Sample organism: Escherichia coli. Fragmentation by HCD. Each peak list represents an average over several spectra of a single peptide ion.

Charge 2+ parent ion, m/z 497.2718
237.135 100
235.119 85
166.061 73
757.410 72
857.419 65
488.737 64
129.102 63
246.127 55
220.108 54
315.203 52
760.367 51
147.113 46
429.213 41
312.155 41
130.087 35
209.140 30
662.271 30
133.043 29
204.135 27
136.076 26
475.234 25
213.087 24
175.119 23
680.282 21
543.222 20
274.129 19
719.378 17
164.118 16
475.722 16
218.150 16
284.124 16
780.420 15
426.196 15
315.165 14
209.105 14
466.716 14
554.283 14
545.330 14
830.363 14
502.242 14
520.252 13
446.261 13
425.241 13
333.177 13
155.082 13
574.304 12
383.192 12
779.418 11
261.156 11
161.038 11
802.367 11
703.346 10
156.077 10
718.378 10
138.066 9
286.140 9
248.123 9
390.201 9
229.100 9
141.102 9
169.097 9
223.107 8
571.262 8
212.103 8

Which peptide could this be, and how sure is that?
VHPDVLEGK
Posterior probability: 99%

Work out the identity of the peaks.
147.113: y1, 204.135: y2, 333.177: y3, 446.261: y4, 545.330: y5, 757.410: y7, 237.135: b2, 129.102: y1-H2O, 130.087: y1-NH3, 315.165: y3-H2O, 209.140: a2, 312.155: int PDV, 425.241: int PDVL, 554.283: int PDVLE

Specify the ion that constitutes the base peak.
The peak at m/z 237.135 comes from b2, that is, the first 2 residues (VH), charge 1+.

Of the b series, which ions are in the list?
b2.

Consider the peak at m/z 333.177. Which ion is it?
m/z 333.177 corresponds to y3, i.e. the last 3 residues (EGK), charge 1+.

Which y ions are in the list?
y1, y2, y3, y4, y5 and y7.